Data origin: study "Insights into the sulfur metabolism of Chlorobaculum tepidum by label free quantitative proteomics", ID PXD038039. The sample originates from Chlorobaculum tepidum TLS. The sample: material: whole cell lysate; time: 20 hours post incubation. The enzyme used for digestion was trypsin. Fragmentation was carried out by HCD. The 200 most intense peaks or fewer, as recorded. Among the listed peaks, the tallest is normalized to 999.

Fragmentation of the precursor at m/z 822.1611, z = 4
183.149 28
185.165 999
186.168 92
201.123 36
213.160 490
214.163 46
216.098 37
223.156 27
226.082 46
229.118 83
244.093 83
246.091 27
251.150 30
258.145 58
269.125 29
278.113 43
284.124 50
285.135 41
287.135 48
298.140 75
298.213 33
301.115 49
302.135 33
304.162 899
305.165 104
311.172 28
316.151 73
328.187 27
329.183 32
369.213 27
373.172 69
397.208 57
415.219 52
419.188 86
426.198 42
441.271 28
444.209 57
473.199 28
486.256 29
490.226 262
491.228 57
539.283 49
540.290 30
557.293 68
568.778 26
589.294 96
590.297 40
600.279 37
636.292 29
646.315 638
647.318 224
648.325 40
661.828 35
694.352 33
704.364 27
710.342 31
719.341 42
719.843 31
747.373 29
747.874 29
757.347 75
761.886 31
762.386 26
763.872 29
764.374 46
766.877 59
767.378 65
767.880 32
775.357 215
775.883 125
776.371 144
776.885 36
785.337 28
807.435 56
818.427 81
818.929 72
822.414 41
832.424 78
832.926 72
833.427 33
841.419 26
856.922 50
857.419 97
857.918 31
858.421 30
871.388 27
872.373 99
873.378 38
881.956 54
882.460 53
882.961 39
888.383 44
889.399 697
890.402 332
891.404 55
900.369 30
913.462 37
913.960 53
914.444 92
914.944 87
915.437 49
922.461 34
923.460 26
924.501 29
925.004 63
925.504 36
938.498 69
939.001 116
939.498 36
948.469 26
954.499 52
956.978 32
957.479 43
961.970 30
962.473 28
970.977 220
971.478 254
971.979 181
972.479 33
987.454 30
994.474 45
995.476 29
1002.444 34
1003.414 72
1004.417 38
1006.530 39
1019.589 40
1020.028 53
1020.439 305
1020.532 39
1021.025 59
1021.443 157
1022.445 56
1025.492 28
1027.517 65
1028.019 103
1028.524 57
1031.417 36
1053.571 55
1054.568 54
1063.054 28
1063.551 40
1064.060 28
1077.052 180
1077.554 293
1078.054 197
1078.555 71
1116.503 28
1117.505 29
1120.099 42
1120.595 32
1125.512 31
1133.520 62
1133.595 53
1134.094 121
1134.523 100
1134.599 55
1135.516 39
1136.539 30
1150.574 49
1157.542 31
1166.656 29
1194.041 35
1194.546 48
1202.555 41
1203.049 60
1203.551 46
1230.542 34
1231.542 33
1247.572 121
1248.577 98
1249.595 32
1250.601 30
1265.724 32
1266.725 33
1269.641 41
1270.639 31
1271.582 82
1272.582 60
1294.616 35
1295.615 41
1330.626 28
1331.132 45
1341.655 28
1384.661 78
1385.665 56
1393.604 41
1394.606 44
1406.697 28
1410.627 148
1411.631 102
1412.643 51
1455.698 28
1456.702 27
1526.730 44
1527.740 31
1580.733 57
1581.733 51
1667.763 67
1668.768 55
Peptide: LVIDSVAALHFVSEHSGIYNLMNEGVADER (99%)
Mods: none
Calculated mass: 3284.6136 Da
Backbone bonds with an ion: 22 of 29
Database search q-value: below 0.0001
Peak annotations: 304.16 is y_2 +ER; 419.19 is y_3 +D; 490.23 is y_4 +A; 589.29 is y_5 +V; 646.32 is y_6 +G; 775.36 is y_7 +E; 889.40 is y_8 +N; 1020.44 is y_9 +M; 1133.52 is y_10 +L; 1247.57 is y_11 +N; 1410.63 is y_12 +Y; 1580.73 is y_14 +GI; 1667.76 is y_15 +S; 1202.56 is y_21^2+; 1294.62 is y_23^2+ +AL; 987.45 is y_27^3+; 213.16 is b_2 +LV; 441.27 is b_4 +ID; 1019.59 is b_10; 1166.66 is b_11 +F; 1265.72 is b_12 +V; 881.96 is b_17^2+; 938.50 is b_18^2+ +I; 1020.03 is b_19^2+ +Y; 1077.05 is b_20^2+ +N; 1133.60 is b_21^2+ +L; 287.14 is y_2-NH3; 473.20 is y_4-NH3; 757.35 is y_7-H2O; 871.39 is y_8-H2O; 872.37 is y_8-NH3; 1003.41 is y_9-NH3; 1116.50 is y_10-NH3; 1230.54 is y_11-NH3; 1393.60 is y_12-NH3; 1125.51 is y_20-NH3^2+; 1194.04 is y_21-NH3^2+; 185.17 is a_2; 201.12 is internal ID-CO; 216.10 is internal NE-CO; 223.16 is internal LH-CO; 226.08 is internal NE-H2O; 229.12 is internal ID; 244.09 is internal NE; 246.09 is internal MN; 251.15 is internal LH; 258.15 is internal SVA; 278.11 is internal YN; 284.12 is internal DSV-H2O; 285.14 is internal HF; 298.14 is internal IDS-H2O; 301.12 is internal NEG; 302.14 is internal DSV; 316.15 is internal IDS; 328.19 is internal VID; 329.18 is internal SVAA; 373.17 is internal DSVA; 415.22 is internal VIDS; 186.17 is a_2 M+1; 214.16 is b_2 M+1; 305.17 is y_2 M+1; 491.23 is y_4 M+1; 590.30 is y_5 M+1; 647.32 is y_6 M+1; 648.33 is y_6 M+2; 873.38 is y_8-NH3 M+1; 882.46 is b_17^2+ M+1; 882.96 is b_17^2+ M+2; 890.40 is y_8 M+1; 891.40 is y_8 M+2; 939.00 is b_18^2+ M+1; 939.50 is b_18^2+ M+2; 1004.42 is y_9-NH3 M+1; 1020.53 is b_19^2+ M+1; 1021.44 is y_9 M+1; 1022.45 is y_9 M+2; 1077.55 is b_20^2+ M+1; 1078.05 is b_20^2+ M+2; 1078.56 is b_20^2+ M+3; 1117.51 is y_10-NH3 M+1; 1134.09 is b_21^2+ M+1; 1134.60 is b_21^2+ M+2; 1194.55 is y_21-NH3^2+ M+1; 1203.05 is y_21^2+ M+1; 1203.55 is y_21^2+ M+2; 1231.54 is y_11-NH3 M+1; 1248.58 is y_11 M+1; 1266.73 is b_12 M+1; 1394.61 is y_12-NH3 M+1; 1411.63 is y_12 M+1; 1412.64 is y_12 M+2; 1581.73 is y_14 M+1; 1668.77 is y_15 M+1